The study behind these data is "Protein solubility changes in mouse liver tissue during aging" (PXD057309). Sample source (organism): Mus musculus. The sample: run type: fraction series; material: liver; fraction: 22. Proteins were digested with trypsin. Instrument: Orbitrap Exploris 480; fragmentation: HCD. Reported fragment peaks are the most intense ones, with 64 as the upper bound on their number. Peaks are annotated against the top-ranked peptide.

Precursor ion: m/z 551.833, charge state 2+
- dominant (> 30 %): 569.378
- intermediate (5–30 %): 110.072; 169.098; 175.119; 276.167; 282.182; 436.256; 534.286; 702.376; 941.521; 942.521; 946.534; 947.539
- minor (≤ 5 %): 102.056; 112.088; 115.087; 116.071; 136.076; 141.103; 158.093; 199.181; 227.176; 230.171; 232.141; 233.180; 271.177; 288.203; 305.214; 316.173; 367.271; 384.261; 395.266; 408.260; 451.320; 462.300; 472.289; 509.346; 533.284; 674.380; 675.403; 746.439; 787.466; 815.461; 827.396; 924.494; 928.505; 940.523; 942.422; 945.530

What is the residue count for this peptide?
Peptide length = 8 residues.

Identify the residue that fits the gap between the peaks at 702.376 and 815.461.
Delta = 113.085; match: leucine or isoleucine (L/I) (residue mass 113.084).

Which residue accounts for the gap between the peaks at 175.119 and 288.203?
Delta = 113.084; match: leucine or isoleucine (L/I) (residue mass 113.084).

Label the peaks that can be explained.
{"112.088": "R-NH3 immonium", "141.103": "int(PA-CO)", "158.093": "y1-NH3", "169.098": "int(PA)", "175.119": "y1", "199.181": "int(LI-CO)", "227.176": "int(LI)", "271.177": "y2-NH3", "282.182": "int(PAL)", "288.203": "y2", "305.214": "intact tag", "384.261": "y3-NH3", "395.266": "int(PALI)", "534.286": "b3", "569.378": "y5", "674.380": "a5", "702.376": "b5", "787.466": "a6", "815.461": "b6"}

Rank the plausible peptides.
(+304.21)-GGDPALIR - high

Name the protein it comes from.
Serine--tRNA ligase, cytoplasmic (Sars1, P26638), residues 13 to 20.

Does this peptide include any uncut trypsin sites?
None present.